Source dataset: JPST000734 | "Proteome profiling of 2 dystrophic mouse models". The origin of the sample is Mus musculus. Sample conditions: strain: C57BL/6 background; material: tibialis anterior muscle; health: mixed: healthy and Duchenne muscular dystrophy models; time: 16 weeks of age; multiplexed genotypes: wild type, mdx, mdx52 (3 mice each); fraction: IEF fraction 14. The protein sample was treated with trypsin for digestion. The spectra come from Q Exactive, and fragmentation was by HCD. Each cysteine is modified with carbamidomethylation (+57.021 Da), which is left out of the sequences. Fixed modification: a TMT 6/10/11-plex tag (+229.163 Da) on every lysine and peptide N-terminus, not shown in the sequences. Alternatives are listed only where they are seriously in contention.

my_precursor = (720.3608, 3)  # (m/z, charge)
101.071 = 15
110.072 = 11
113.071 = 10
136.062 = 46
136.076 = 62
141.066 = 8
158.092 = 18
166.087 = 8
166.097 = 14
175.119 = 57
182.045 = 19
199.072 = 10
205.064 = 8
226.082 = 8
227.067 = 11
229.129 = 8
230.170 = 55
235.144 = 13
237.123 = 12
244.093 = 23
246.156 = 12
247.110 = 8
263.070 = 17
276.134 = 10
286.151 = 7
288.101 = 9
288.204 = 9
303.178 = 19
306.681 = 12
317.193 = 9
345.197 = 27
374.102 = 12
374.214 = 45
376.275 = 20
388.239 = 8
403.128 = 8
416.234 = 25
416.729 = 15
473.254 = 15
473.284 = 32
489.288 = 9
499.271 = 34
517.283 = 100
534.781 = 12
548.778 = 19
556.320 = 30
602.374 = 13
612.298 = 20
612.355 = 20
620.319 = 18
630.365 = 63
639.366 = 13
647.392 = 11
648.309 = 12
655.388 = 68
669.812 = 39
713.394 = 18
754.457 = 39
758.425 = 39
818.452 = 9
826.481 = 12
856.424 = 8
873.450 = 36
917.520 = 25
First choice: DATLQDM[Oxidation]GTYVVM[Oxidation]VGAAR
Chance of being right: 0.99
Molecular formula: C88[13C]4H152N23[15N]O31S2 | Calculated mass: 2158.0601 Da | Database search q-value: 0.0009 | Protein: Titin (Ttn, A2ASS6) | Protein positions: 14401-14418 | Observed mass: 2158.061 Da | Order not shown by the fragments: M7-Y10
Peak annotations:
101.071  imm Q
136.076  imm Y
158.092  y1-NH3
175.119  y1
205.064  M[Oxidation]G internal
229.129  y2-NH3
230.170  cleaved tag
244.093  QD internal
246.156  y2
247.110  VM[Oxidation] internal
263.070  DM[Oxidation] internal
317.193  y3
345.197  b1
374.214  y4
388.239  a2
416.234  b2
473.284  y5
489.288  a3
499.271  b3-H2O
517.283  b3
556.320  y6-CH4SO
602.374  a4
612.355  b4-H2O
620.319  y6
630.365  b4
655.388  y7-CH4SO
754.457  y8-CH4SO
758.425  b5
818.452  y8
856.424  b6-NH3
873.450  b6
917.520  y9-CH4SO